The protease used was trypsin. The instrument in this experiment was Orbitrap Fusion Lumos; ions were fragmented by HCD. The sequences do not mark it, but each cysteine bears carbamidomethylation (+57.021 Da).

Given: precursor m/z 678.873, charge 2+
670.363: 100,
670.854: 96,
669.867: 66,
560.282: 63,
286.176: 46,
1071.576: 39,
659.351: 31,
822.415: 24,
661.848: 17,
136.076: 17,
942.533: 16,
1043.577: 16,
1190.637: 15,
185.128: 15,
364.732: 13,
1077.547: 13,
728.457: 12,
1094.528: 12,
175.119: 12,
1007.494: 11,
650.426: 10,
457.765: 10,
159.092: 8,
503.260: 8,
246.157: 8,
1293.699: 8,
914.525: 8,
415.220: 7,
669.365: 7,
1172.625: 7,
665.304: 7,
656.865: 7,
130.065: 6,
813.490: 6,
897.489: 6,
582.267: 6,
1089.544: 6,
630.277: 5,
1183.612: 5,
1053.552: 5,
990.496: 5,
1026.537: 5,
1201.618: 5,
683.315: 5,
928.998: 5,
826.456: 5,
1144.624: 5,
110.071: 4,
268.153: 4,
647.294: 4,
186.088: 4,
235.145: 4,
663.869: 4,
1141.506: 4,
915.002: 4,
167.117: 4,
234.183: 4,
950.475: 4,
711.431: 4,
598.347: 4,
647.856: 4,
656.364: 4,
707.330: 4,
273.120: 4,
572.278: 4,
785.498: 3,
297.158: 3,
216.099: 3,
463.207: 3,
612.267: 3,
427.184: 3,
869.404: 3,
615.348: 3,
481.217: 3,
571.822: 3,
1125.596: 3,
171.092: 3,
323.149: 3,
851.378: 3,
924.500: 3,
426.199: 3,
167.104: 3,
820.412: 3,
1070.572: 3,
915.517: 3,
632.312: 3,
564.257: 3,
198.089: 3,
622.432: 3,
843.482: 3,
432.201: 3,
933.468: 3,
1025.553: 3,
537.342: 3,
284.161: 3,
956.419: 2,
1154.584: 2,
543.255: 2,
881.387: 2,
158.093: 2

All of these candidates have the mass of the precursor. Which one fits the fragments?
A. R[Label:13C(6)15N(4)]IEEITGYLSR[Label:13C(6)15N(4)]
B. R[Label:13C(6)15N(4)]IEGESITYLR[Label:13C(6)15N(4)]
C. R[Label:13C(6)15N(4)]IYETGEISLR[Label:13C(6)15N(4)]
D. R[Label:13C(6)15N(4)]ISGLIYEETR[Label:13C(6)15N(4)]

Selected: D, R[Label:13C(6)15N(4)]ISGLIYEETR[Label:13C(6)15N(4)].

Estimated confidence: 99%
Fragment annotation: [(185.128, "y1"), (286.176, "y2"), (415.220, "y3"), (707.330, "y5"), (820.412, "y6"), (1077.547, "y9"), (1190.637, "y10"), (537.342, "b5"), (650.426, "b6"), (813.490, "b7"), (942.533, "b8"), (1071.576, "b9"), (1172.625, "b10"), (167.117, "y1-H2O"), (622.432, "a6"), (785.498, "a7"), (1043.577, "a9"), (1144.624, "a10"), (669.867, "p-H2O^2+"), (670.363, "p-NH3^2+"), (136.076, "Imm-Y")]